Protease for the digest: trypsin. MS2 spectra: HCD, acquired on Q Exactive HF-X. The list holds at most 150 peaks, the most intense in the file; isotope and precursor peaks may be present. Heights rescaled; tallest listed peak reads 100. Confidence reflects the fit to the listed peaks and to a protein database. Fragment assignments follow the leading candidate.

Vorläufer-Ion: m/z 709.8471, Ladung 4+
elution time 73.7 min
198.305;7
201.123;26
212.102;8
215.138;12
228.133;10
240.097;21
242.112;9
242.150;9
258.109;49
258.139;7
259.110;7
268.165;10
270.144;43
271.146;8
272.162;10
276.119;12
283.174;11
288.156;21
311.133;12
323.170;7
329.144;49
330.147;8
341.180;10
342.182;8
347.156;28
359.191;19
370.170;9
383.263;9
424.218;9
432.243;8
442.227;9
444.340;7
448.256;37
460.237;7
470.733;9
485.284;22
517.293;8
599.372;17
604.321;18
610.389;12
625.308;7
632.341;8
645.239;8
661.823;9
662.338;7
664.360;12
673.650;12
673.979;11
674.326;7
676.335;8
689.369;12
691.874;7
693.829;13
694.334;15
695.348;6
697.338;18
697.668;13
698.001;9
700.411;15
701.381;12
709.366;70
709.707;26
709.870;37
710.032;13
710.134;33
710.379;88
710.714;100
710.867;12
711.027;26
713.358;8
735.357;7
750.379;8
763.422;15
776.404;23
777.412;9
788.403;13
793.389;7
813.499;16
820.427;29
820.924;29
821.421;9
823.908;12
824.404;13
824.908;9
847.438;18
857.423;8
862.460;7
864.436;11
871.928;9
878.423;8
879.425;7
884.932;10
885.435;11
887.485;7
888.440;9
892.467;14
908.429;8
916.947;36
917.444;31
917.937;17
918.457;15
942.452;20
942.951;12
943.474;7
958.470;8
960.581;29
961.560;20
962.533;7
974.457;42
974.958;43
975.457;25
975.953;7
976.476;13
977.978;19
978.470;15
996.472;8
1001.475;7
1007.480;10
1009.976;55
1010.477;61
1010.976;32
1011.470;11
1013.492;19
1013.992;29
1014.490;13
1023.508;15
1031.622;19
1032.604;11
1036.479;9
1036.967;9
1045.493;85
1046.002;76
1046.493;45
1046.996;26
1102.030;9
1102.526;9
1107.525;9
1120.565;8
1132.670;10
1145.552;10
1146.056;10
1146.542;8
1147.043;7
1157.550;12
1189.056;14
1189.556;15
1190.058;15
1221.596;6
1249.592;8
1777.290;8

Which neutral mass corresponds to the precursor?
The m/z less the proton mass (1.00728), all multiplied by 4, is 2835.359 Da.

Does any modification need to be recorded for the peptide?
Yes (oxidation on M22).

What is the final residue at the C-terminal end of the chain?
Residue: arginine (R).

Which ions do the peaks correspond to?
y7 878.423, y8 1007.480, y9 1120.565, y10 1249.592, y10^2 625.308, y11^2 693.829, y12^2 750.379, y13^2 823.908, y14^2 888.440, y15^2 916.947, y16^2 974.457, y17^2 1009.976, y17^3 673.650, y18^2 1045.493, y18^3 697.338, y19^2 1102.030, y20^2 1145.552, y21^2 1189.056, b3 276.119, b4 347.156, b5 460.237, y15-NH3^2 908.429, y16-CH4SO^2 942.452, y17-CH4SO^2 977.978, y17-NH3^2 1001.475, y18-CH4SO^2 1013.492, y18-H2O^2 1036.479, y18-NH3^2 1036.967, b3-H2O 258.109, b4-H2O 329.144, b5-H2O 442.227, a5 432.243, int. ISS-H2O 270.144, int. AIS 272.162, int. ISS 288.156, int. AISS 359.191, b3-H2O isotope 259.110, int. ISS-H2O isotope 271.146, b4-H2O isotope 330.147, y17^3 isotope 673.979, y11^2 isotope 694.334, y18^3 isotope 697.668, y18^3 2nd isotope 698.001, y13^2 isotope 824.404, y13^2 2nd isotope 824.908, y7 isotope 879.425, y15^2 isotope 917.444, y16-CH4SO^2 isotope 942.951, y16^2 isotope 974.958, y16^2 2nd isotope 975.457, y16^2 3rd isotope 975.953, y17^2 isotope 1010.477, y17^2 2nd isotope 1010.976, y17^2 3rd isotope 1011.470, y18-CH4SO^2 isotope 1013.992, y18-CH4SO^2 2nd isotope 1014.490, y18^2 isotope 1046.002, y19^2 isotope 1102.526, y20^2 isotope 1146.056, y21^2 isotope 1189.556, y21^2 2nd isotope 1190.058

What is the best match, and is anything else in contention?
SSTAISSIAADGEFLHELEEKM[Oxidation]EVAR
Estimated confidence: 99%
Likely also present: RQAFTPSSTMMEVFLQEK, charge 3, m/z 710.68; its peaks: y4 517.293, b5 604.321, y5 664.360, b7 788.403, b9 976.476, b10 1107.525